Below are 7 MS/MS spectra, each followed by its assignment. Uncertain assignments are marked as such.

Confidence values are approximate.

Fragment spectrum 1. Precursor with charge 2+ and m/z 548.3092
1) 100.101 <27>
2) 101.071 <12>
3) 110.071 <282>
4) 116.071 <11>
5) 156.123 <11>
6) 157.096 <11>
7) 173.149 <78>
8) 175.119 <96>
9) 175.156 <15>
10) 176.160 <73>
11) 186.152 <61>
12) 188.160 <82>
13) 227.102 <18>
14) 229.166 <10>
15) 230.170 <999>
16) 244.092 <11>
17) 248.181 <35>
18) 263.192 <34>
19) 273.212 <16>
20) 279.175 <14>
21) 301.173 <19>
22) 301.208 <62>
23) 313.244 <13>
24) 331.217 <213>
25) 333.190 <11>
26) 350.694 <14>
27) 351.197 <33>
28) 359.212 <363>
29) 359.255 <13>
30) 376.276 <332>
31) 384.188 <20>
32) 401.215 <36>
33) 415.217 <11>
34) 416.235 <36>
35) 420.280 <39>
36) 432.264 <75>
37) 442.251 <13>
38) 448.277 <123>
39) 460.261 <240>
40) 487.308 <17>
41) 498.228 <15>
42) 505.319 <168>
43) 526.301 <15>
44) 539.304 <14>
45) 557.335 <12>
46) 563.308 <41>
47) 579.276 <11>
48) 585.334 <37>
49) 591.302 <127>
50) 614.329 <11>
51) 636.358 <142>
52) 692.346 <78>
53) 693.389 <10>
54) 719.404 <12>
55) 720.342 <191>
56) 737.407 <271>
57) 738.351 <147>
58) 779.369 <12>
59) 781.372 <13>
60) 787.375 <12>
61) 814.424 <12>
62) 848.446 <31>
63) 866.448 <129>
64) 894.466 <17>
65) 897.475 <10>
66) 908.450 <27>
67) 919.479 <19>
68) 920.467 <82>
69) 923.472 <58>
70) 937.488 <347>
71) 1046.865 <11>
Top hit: unknown
Observed mass: 1094.604 Da

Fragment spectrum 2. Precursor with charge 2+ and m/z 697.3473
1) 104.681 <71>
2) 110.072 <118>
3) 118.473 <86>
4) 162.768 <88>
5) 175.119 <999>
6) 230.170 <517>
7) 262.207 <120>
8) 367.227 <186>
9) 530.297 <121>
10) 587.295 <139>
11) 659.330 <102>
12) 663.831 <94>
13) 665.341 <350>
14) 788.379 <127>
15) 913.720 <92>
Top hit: [+229.1629]-HYEEQM[+15.9949]RR
Probability: 75%
Competing matches: something unlisted (prob. 25%)
Observed mass: 1392.680 Da
Fragment matches:
y1	175.119
b1	367.227
b2	530.297
b3	659.330
b4	788.379
imm. H	110.072
tag ion	230.170

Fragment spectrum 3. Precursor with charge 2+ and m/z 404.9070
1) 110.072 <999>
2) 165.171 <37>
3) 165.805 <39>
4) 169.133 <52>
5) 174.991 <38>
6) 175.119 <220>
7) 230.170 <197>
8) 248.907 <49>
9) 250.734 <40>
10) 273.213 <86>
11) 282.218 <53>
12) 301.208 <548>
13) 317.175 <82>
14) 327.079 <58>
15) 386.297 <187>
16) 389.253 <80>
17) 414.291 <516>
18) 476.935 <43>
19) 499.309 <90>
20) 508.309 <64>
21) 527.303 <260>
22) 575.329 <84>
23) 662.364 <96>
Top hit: unassigned
Observed mass: 807.799 Da

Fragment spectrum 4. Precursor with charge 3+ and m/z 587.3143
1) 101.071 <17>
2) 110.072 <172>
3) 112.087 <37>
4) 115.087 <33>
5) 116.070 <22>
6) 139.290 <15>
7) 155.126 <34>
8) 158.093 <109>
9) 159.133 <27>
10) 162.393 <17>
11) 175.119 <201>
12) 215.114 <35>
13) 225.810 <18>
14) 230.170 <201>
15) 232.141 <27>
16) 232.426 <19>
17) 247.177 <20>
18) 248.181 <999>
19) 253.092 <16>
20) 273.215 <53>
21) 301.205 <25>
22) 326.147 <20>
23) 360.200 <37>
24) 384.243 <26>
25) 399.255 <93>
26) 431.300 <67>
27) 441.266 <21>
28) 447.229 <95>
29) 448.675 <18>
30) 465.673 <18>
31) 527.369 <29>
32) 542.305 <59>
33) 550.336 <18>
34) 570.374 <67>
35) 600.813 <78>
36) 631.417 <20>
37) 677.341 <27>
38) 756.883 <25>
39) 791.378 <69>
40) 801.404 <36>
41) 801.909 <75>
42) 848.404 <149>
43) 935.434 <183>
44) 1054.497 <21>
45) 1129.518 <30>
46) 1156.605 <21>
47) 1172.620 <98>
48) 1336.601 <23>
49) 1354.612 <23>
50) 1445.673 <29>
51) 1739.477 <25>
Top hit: no reliable match
Observed mass: 1758.921 Da

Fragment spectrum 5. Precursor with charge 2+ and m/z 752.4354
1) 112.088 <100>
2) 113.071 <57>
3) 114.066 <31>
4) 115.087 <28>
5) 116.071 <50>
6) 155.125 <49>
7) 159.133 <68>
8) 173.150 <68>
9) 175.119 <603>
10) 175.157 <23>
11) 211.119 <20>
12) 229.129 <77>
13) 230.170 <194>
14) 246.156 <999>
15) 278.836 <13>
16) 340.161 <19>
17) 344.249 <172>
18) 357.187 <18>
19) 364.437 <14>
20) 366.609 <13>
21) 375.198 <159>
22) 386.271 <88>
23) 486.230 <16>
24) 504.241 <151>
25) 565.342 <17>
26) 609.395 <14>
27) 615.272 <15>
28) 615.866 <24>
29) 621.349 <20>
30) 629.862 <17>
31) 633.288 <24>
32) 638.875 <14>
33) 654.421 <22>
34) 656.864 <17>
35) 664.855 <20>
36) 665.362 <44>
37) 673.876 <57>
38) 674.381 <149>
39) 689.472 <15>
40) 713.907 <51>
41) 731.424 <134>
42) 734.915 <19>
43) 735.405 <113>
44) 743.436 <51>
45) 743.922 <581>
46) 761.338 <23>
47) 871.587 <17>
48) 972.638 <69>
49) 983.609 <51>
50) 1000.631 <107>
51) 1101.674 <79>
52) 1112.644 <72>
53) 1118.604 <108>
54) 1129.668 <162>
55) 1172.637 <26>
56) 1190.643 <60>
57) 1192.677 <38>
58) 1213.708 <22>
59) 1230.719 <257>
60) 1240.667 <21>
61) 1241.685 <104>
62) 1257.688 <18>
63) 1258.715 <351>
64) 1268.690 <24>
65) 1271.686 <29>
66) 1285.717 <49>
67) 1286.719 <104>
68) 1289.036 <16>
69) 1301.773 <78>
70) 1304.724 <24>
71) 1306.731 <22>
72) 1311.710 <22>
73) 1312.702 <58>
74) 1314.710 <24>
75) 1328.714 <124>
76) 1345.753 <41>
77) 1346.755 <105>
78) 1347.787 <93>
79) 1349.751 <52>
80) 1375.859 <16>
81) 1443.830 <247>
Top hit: [+229.1629]-RK[+229.1629]QEEEAR
Probability: 99%
Mods: a TMT 6/10/11-plex tag on the N-terminus and a TMT 6/10/11-plex tag on K2
Molecular formula: C57[13C]8H112N18[15N]2O20
Intensity explained: 63%
Observed mass: 1502.856 Da
Residues the ladder does not order: none
Fragment matches:
y1	175.119
y2	246.156
y3	375.198
y4	504.241
y5	633.288
y6	761.338
y7	1118.604
b1	386.271
b3	871.587
b4	1000.631
b5	1129.668
b5^2	565.342
b6	1258.715
b6^2	629.862
y2-NH3	229.129
y3-H2O	357.187
y4-H2O	486.230
y5-H2O	615.272
b4-NH3	983.609
b5-NH3	1112.644
b6-NH3	1241.685
b6-NH3^2	621.349
b7-NH3^2	656.864
a4	972.638
a5	1101.674
a6	1230.719
p-H2O^2	743.436
p-NH3^2	743.922
imm. R-NH3	112.088
tag ion	230.170

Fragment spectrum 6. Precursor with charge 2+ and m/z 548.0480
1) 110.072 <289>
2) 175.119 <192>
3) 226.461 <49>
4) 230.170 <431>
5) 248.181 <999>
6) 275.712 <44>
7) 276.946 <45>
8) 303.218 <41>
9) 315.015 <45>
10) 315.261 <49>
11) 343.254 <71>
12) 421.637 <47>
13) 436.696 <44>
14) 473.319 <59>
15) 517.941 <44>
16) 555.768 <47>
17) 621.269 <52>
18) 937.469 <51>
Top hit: unidentified
Observed mass: 1094.081 Da

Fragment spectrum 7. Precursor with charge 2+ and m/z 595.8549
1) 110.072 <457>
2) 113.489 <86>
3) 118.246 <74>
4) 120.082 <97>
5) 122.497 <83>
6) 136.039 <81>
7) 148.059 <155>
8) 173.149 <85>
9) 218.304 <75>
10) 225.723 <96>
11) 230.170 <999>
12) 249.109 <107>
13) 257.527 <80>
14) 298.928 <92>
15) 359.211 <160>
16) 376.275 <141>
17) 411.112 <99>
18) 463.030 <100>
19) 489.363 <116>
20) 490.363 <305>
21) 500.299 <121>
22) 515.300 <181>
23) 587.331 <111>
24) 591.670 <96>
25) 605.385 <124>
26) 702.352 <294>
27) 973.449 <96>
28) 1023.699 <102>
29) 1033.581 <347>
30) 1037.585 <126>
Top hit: unassigned
Observed mass: 1189.695 Da

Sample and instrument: The biological material was derived from Homo sapiens. The digest was prepared with trypsin.